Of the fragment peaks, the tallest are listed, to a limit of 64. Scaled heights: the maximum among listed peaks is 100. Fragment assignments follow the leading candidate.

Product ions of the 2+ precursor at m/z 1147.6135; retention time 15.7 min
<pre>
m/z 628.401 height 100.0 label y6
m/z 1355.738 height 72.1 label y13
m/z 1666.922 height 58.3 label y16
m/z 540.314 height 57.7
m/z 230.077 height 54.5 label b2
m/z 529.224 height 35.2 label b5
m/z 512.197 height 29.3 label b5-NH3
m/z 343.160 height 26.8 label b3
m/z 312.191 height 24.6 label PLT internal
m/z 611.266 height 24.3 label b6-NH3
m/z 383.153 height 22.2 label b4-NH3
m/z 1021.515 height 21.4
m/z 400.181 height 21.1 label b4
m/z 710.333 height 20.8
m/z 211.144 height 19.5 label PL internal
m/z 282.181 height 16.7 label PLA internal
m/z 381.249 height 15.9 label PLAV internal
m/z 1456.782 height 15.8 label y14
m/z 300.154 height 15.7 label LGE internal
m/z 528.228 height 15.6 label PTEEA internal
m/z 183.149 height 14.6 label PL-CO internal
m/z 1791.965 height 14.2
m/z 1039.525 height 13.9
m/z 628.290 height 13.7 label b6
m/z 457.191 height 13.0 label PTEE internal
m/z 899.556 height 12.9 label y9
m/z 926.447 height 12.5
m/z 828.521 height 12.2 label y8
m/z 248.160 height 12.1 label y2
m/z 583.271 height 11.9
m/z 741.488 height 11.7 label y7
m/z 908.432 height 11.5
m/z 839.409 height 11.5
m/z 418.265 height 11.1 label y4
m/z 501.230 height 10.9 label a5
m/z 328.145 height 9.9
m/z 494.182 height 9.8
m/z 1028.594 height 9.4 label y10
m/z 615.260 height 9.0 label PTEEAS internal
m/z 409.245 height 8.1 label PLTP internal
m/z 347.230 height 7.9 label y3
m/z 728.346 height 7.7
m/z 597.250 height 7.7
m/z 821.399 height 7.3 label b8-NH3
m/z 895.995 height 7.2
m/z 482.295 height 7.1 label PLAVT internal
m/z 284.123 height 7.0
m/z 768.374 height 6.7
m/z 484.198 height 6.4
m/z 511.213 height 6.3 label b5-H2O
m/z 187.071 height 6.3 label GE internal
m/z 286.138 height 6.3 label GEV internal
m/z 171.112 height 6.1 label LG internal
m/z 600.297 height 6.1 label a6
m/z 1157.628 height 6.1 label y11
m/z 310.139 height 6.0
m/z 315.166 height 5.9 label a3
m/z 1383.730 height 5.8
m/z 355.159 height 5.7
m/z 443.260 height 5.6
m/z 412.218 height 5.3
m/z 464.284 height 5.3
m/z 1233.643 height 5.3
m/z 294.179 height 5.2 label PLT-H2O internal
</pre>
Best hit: DNLGEVPLTPTEEASLPLAVTK (very high)
Mods: none | Elemental formula: C101H168N24O36 | Monoisotopic mass: 2293.2053 Da | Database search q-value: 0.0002 | Residues whose order the peaks leave open: D1-N2, P7-L8, P10-T11, P17-L18, T21-K22

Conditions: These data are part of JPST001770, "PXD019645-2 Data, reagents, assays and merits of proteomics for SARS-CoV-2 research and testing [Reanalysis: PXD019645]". Digestion protease: trypsin. Source instrument: Orbitrap Fusion Lumos.